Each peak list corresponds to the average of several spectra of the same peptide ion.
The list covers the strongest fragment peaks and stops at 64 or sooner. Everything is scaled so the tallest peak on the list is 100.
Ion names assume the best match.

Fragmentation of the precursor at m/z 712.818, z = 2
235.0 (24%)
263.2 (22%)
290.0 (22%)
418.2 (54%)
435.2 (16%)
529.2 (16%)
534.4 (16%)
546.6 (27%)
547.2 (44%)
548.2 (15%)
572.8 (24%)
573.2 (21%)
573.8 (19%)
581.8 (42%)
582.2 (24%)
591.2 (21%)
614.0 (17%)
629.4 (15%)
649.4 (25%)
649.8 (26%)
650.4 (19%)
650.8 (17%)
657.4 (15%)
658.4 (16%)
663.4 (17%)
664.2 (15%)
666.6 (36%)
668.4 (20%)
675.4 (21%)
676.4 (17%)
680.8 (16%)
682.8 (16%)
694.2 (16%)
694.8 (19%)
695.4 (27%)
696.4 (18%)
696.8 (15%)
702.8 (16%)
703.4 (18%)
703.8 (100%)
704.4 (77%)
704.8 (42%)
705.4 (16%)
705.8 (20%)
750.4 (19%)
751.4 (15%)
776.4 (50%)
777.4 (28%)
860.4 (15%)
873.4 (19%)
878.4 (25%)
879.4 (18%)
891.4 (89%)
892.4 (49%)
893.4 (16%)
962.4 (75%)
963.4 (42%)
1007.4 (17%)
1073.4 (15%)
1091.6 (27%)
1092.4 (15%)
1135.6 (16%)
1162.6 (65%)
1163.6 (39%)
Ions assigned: 418.2: y4; 547.2: y5 +E; 675.4: y6 +Q; 776.4: y7 +T; 891.4: y8 +D; 962.4: y9 +A; 1091.6: y10 +E; 1162.6: y11 +A; 581.8: y11²⁺; 663.4: y12²⁺ +Y; 263.2: b2 +VY; 534.4: b5 +AEA; 649.4: b6 +D; 750.4: b7 +T; 878.4: b8 +Q; 1007.4: b9 +E; 1135.6: b11 +GA; 873.4: y8-H2O; 860.4: b8-H2O; 435.2: a4; 703.8: precursor-H2O²⁺; 548.2: y5 iso1; 777.4: y7 iso1; 879.4: b8 iso1; 892.4: y8 iso1; 963.4: y9 iso1; 1092.4: y10 iso1; 1163.6: y11 iso1
Best hit: VYAEADTQEGADR (confident, 99%)
Chemical formula: C58H89N17O25
Theoretical neutral mass: 1423.6216 Da
Bonds covered: 10 of 12
Order not shown by the fragments: G10-A11, D12-R13

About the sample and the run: Sampled organism(s): Danio rerio. Precursor fragmentation: CID. Low-resolution MS/MS; allow 0.5 m/z on fragment masses.